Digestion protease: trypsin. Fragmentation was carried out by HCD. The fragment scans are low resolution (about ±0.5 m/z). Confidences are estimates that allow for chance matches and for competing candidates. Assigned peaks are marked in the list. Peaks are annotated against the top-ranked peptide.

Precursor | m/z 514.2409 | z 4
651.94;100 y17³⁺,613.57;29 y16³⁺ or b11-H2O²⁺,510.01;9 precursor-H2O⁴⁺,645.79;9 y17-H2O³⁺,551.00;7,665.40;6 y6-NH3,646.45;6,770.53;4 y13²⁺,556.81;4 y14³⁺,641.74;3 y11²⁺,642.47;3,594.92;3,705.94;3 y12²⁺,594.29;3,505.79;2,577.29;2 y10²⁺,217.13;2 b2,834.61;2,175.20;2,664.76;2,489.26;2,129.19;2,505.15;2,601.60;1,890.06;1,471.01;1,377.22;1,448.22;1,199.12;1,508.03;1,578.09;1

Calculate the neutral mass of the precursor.
Neutral mass = 4 × (m/z − 1.00728) = 2052.934 Da.

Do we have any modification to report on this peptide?
No modifications to list.

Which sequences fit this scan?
{"TDGLQEKEEGREAYASDR": "near certain"}